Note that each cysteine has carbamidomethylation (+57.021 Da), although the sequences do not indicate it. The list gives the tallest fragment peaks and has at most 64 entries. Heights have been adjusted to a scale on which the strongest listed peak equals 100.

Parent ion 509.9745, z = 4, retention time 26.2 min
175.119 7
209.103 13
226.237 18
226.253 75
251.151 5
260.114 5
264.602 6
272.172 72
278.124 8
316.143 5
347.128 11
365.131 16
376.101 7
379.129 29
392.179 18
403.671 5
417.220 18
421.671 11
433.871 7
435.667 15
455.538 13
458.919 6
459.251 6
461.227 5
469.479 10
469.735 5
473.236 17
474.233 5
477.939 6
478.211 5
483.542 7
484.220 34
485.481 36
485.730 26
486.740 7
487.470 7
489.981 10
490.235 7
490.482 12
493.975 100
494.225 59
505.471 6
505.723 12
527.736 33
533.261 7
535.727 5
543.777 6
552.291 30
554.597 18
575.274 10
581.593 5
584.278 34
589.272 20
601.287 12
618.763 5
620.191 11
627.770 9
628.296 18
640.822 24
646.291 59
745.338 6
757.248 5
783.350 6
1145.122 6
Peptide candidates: {"HAS[Phospho]PM[Oxidation]HLISPSHGGN[Deamidated]GGGAR": "possible"}
Measured neutral mass: 2035.869 Da
Annotated peaks: 175.119 is y1 | 417.220 is y5 | 589.272 is y7 | 646.291 is y8 | 783.350 is y9 | 392.179 is y9++ | 484.220 is y11++ | 527.736 is y12++ | 584.278 is y13++ | 640.822 is y14++ | 473.236 is y15+++ | 554.597 is y17+++ | 209.103 is b2 | 376.101 is b3 | 620.191 is b5 | 757.248 is b6 | 379.129 is b6++ | 435.667 is b7++ | 535.727 is b9++ | 627.770 is b11++ | 483.542 is b13+++ | 575.274 is y13-H2O++ | 278.124 is b3-H3PO4 | 486.740 is b9-H3PO4++ | 618.763 is b11-H2O++ | 485.481 is parent-H3PO4++++ | 493.975 is parent-CH4SO++++ | 505.471 is parent-H2O++++ | 251.151 is internal-HL | 485.730 is parent-H3PO4++++ 13C | 494.225 is parent-CH4SO++++ 13C | 505.723 is parent-H2O++++ 13C

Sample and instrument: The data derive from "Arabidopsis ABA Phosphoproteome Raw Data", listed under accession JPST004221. The sample comes from Arabidopsis thaliana. The sample: strain: Col-0; genotype: wild type; material: shoot; treatment: abscisic acid (ABA); dose: 50 µM; time: 90 min; extract: phosphopeptide enrichment (HAMMOC). The digestion used trypsin. Mass spectrometer Q Exactive, fragmentation HCD.